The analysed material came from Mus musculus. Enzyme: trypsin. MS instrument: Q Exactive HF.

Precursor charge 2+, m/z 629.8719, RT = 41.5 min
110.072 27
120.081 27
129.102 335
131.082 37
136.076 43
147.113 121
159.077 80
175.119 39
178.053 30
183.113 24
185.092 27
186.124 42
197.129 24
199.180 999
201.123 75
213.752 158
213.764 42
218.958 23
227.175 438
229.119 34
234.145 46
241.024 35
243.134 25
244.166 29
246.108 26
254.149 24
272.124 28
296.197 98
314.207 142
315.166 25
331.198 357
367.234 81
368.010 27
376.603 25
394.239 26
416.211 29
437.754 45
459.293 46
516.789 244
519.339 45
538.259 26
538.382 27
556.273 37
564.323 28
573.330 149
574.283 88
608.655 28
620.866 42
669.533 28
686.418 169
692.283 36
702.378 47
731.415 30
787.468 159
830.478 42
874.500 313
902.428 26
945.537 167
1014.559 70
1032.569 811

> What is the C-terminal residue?
The residue is lysine (K).

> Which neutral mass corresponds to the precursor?
Evaluating 2 × (m/z − 1.00728) gives 1257.729 Da.

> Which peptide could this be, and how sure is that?
LLSASTGGLKPSK (99%)

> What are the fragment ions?
199.18 a2, 1032.57 y11, 227.18 b2, 331.20 y3, 129.10 y1-H2O, 874.50 y9, 516.79 y11²⁺, 686.42 y7, 945.54 y10, 787.47 y8, 573.33 b6, 314.21 b3, 147.11 y1, 296.20 b3-H2O, 367.23 b4-H2O, 159.08 int. SA, 201.12 int. LS, 1014.56 y11-H2O, 459.29 y4, 234.15 y2, 437.75 y9²⁺, 620.87 p-H2O²⁺, 131.08 int. SA-CO, 564.32 y12-H2O²⁺, 185.09 int. PS, 246.11 int. SAS, 394.24 y8²⁺, 183.11 int. LS-H2O

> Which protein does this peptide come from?
Cytospin-B (Specc1, Q5SXY1), residues 931 to 943.

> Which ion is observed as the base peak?
m/z 199.180 is assigned as a2, that is, the first 2 residues (LL), charge 1+, minus CO.

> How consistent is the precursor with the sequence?
The expected m/z is 629.8719, making the error 0.0 ppm.

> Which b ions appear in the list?
b2, b3 and b6.